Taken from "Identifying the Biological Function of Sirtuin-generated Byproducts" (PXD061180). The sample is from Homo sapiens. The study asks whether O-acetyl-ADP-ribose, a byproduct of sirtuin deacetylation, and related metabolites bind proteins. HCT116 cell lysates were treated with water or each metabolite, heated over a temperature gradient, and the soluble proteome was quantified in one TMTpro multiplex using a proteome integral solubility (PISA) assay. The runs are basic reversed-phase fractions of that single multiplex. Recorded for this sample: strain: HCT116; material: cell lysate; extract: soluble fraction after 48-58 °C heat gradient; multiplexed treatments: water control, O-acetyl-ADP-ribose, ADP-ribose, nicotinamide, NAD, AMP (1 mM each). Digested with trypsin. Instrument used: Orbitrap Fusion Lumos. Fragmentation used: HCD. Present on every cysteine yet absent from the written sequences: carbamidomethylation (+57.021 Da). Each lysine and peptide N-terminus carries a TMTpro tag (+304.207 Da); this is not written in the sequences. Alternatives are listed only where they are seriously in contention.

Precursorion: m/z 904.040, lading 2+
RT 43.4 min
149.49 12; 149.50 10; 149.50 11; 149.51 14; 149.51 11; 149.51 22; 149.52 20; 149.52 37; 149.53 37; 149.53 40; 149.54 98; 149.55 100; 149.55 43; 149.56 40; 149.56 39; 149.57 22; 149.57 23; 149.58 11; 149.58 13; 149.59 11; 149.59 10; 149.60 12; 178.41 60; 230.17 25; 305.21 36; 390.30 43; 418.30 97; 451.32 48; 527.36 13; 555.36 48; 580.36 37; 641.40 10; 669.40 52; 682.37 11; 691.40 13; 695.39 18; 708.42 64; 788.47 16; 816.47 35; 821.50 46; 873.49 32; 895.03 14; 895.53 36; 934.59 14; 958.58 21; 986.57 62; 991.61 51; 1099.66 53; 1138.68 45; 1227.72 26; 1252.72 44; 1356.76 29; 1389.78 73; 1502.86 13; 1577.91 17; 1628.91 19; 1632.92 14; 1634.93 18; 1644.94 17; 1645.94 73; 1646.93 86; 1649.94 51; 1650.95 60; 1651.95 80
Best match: IHNFGLIQEK (0.99)
Modified residues: only the fixed ones; Chemical formula: C71[13C]14H137N17[15N]4O21; Calculated mass: 1806.0649 Da; Intensity explained: 48%; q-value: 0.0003; Species: Homo sapiens; Precursor neutral mass: 1806.065 Da
Annotated peaks: tag ion 305.21; a1 390.30; b1 418.30; y1 451.32; a2 527.36; b2 555.36; y2 580.36; a3 641.40; b3 669.40; y3-NH3 691.40; y9²⁺ 695.39; y3 708.42; a4 788.47; b4 816.47; y4 821.50; b5 873.49; precursor-H2O²⁺ 895.03; precursor-NH3²⁺ 895.53; y5 934.59; a6 958.58; b6 986.57; y6 991.61; b7 1099.66; y7 1138.68; b8 1227.72; y8 1252.72; b9 1356.76; y9 1389.78